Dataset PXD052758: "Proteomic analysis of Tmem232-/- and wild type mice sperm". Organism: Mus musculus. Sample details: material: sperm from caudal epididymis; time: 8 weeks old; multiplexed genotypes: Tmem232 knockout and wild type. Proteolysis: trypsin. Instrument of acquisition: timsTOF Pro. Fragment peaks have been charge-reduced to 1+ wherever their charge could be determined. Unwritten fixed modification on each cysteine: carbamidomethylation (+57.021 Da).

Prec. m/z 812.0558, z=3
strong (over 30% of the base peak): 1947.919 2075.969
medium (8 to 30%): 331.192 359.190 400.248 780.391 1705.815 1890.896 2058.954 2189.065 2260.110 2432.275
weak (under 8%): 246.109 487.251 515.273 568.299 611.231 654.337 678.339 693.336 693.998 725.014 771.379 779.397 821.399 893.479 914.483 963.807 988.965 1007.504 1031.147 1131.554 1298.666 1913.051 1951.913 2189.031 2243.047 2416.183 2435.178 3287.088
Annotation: y4 at 400.248 | y5 +D at 515.273 | y6 +Y at 678.339 | y7 +T at 779.397 | y9 +DL at 1007.504 | y10++ +K at 568.299 | y11 +Y at 1298.666 | y13++ +NE at 771.379 | y15 +WY at 1890.896 | y16 +G at 1947.919 | y17 +Q at 2075.969 | y18 +I at 2189.065 | y19 +A at 2260.110 | b3 +SSA at 246.109 | b4 +I at 359.190 | b5 +Q at 487.251 | y17-NH3 at 2058.954 | y19-NH3 at 2243.047
Match: SSAIQGWYNEYKDLTYDVGPK (99%)
Formula: C111H160N26O36 | Precursor error: -1.3 ppm | Intensity explained: 72% | Bonds covered: 13 of 20 | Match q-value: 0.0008 | Protein: Cysteine-rich secretory protein 1 (Crisp1, Q03401) | Position in protein: 110-130 | Stretches of unproven order: W7-Y8, N9-E10, D13-L14, V18-K21